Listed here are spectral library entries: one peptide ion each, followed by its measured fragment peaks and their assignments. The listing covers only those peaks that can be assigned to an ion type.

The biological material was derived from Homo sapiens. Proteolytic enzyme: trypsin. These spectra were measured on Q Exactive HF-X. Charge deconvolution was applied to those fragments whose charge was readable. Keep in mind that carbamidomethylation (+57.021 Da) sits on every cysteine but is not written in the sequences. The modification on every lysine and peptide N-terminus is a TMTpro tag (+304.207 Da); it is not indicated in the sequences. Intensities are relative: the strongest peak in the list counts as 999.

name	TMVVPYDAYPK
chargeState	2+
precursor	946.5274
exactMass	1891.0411
peak_mz | INTENSITY | ion
:--- | :--- | :---
136.08 | 39 | Imm-Y
233.13 | 29 | internal PY-CO
261.12 | 16 | internal PY
305.21 | 144 | whole tag
376.15 | 102 | internal PYD
378.27 | 23 | a1
406.26 | 205 | b1
447.19 | 88 | internal PYDA
451.32 | 194 | y1
509.31 | 44 | a2
519.29 | 55 | b2-H2O
537.30 | 368 | b2
548.37 | 999 | y2
608.38 | 153 | a3
610.25 | 34 | internal PYDAY
618.37 | 23 | b3-H2O
636.37 | 696 | b3
707.44 | 88 | a4
711.44 | 103 | y3
717.43 | 14 | b4-H2O
735.44 | 637 | b4
782.47 | 107 | y4
897.50 | 35 | y5
1060.56 | 14 | y6
1110.58 | 90 | b7
1139.60 | 16 | y7-H2O
1157.62 | 158 | y7
1181.62 | 53 | b8
1256.69 | 26 | y8
1316.69 | 18 | a9
1344.69 | 44 | b9
1892.05 | 47 | prec
END
Probability correct: 99%